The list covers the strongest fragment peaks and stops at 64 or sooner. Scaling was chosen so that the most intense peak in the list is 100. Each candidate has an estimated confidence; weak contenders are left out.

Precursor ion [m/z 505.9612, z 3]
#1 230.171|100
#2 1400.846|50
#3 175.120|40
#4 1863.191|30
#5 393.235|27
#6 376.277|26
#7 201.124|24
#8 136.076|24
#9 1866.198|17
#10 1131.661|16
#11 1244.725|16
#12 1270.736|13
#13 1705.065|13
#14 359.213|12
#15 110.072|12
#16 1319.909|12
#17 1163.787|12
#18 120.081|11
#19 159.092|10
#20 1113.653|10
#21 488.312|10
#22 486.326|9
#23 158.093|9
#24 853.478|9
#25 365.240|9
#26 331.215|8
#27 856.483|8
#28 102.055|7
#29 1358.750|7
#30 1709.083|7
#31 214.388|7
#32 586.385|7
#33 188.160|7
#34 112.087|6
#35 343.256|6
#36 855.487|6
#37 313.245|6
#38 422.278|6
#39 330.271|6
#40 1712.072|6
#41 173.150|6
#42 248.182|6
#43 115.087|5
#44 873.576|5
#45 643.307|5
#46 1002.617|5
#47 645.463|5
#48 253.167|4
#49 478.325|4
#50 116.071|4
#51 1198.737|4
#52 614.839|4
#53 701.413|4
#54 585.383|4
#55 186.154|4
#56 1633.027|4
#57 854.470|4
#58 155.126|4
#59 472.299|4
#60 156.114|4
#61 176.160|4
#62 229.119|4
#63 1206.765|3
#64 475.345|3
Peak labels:
y1 175.120
y3 645.463
y5 873.576
y6 1002.617
y7 1131.661
y9 1400.846
b2 229.119
b5 643.307
b8++ 614.839
y1-NH3 158.093
y7-H2O 1113.653
y8-NH3 1270.736
a2 201.124
imm(E) 102.055
imm(R-NH3) 112.087
whole tag 230.171
Putative peptide: DLREEVEK[TMT6plex]LR, secure, 99%
Modifications: a TMT 6/10/11-plex tag on K8
Monoisotopic mass: 1514.8619 Da
Explained intensity: 42%
Cleavages seen: 8 of 9
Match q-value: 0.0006
From protein: Kinesin-like protein KIF13B (KIF13B, Q9NQT8)
Organism: Homo sapiens
Measured neutral mass: 1514.862 Da

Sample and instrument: The sample was prepared from Homo sapiens. The sample: strain: iPSC line with NKX2-1 GFP and SFTPC tdTomato reporters; material: iPSC-derived alveolar epithelial type 2 cells; genotype: doxycycline-inducible KRAS G12D in AAVS1; extract: whole proteome; tmt mix: doxycycline vs vehicle. Cleaved with trypsin. Instrument: Q Exactive HF-X. Charge deconvolution was applied to those fragments whose charge was readable.